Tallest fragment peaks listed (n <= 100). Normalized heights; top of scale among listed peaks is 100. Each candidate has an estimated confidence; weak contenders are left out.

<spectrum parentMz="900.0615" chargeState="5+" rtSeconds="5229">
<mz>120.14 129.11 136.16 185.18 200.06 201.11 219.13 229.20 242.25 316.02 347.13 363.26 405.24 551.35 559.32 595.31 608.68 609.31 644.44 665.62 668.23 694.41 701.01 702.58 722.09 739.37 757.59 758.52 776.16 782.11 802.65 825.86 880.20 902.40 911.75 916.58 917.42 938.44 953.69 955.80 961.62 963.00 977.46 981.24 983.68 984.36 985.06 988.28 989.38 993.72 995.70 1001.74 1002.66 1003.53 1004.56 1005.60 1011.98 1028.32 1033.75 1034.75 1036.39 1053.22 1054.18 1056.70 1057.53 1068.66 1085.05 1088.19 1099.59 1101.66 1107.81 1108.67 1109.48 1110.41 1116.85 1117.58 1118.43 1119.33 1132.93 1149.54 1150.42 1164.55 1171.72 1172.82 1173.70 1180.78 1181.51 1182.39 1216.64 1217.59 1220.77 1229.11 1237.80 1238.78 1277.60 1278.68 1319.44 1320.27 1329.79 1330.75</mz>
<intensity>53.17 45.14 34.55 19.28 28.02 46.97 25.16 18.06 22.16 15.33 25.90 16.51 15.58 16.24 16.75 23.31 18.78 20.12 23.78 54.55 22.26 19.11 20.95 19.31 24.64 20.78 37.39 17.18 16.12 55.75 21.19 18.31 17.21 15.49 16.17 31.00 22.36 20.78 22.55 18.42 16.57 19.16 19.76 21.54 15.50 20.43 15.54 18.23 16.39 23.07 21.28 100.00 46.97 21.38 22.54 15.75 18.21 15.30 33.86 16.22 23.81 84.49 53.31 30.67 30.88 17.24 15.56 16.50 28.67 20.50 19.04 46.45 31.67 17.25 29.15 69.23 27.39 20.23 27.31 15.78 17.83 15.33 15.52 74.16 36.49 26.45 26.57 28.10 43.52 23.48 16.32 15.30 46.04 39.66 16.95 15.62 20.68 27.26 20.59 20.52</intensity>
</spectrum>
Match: DLGEENFKALVLIAFAQYLQQCPFEDHVKLVNEVTEFAK (0.90)
PTMs: none | Chemical formula: C207H315N49O61S | Mass error: -1.4 ppm | Intensity explained: 40% | Backbone bonds with an ion: 17 of 38 | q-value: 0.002 | Source protein: Albumin (ALB, P02768) | Precursor neutral mass: 4495.271 Da
Fragment assignments: y5 at 595.31, y6 at 694.41, y9 at 1036.39, y10 at 1149.54, y11 at 1277.60, y17²⁺ at 1001.74, y18²⁺ at 1053.22, y21²⁺ at 1237.80, y22²⁺ at 1319.44, y27³⁺ at 1056.70, b2 at 229.20, b9 at 1004.56, b10 at 1117.58, b10²⁺ at 559.32, b11 at 1216.64, b12 at 1329.79, b12²⁺ at 665.62, b13²⁺ at 722.09, b19²⁺ at 1068.66, b20²⁺ at 1132.93, y1-H2O at 129.11, b10-H2O at 1099.59, a2 at 201.11, b14²⁺ or y13²⁺ at 757.59, b29³⁺ or y19²⁺ at 1116.85, immonium F at 120.14, immonium Y at 136.16, b9 13C at 1005.60, b10 13C at 1118.43, b11 13C at 1217.59, y11 13C at 1278.68, b12 13C at 1330.75

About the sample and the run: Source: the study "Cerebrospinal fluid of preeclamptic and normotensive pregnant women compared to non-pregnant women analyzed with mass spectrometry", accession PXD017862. Taxonomy: Homo sapiens. CSF (1 mL) taken before anesthetic administration, centrifuged within one hour, stored at -80 °C; label-free LC-MS/MS on an Orbitrap Fusion Lumos. The sample: material: cerebrospinal fluid; clinical group: non-pregnant. The digest was prepared with trypsin. Precursors were fragmented using HCD; instrument: Orbitrap Fusion Lumos. Low-resolution MS/MS; allow 0.5 m/z on fragment masses.